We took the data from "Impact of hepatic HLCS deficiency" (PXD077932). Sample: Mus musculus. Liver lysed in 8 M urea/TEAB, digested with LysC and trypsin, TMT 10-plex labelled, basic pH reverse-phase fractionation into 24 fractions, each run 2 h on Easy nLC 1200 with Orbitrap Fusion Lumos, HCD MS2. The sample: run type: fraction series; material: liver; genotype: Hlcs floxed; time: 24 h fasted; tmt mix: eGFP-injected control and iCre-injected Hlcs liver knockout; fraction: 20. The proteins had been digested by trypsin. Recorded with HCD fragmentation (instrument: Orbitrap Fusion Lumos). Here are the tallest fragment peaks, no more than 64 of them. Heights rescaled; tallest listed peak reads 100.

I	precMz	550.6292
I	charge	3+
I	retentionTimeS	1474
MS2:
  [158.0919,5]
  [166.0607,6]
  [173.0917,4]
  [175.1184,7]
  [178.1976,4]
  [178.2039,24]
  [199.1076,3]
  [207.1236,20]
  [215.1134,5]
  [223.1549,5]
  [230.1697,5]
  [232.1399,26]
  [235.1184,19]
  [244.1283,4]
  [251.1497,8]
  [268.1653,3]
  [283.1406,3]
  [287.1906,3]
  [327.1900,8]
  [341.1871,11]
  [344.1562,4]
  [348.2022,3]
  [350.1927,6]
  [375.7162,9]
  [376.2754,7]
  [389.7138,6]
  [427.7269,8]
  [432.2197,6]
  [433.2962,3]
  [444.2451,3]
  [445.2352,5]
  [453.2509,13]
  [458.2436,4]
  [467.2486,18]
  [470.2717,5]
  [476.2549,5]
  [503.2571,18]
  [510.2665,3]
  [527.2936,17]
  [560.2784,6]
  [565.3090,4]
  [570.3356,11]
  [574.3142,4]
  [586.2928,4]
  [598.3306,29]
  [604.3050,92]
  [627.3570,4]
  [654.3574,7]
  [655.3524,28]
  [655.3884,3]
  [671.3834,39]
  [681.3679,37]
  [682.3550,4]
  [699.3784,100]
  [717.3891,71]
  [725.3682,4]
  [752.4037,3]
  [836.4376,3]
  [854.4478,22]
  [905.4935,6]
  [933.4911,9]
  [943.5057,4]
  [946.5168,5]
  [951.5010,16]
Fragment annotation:
- 158.0919: y1-NH3
- 173.0917: int(AT)
- 175.1184: y1
- 199.1076: int(TP)
- 207.1236: int(PH-CO)
- 215.1134: y2-NH3
- 223.1549: int(HI-CO)
- 232.1399: y2
- 235.1184: int(PH)
- 244.1283: int(TAA)
- 251.1497: int(HI)
- 341.1871: b7-H2O++
- 344.1562: y3-NH3
- 348.2022: int(PHI)
- 350.1927: b7++
- 389.7138: b8-H2O++
- 427.7269: y8++
- 432.2197: y4
- 458.2436: b9-H2O++
- 467.2486: b9++
- 470.2717: b4
- 476.2549: y9++
- 503.2571: y5
- 510.2665: b5-NH3
- 527.2936: b5
- 565.3090: b11-H2O++
- 570.3356: a6
- 574.3142: b11++
- 586.2928: y6-H2O
- 598.3306: b6
- 604.3050: y6
- 671.3834: a7
- 681.3679: b7-H2O
- 682.3550: b7-NH3
- 699.3784: b7
- 717.3891: y7
- 836.4376: y8-H2O
- 854.4478: y8
- 905.4935: a9
- 933.4911: b9
- 951.5010: y9
What it could be: {"REIAGATPHITAAEGR": "99%"}
Calculated mass: 1648.8645 Da
Precursor error: +0.8 ppm
Cleavages seen: 11 of 15
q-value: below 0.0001
Organism: Mus musculus
Precursor neutral mass: 1648.866 Da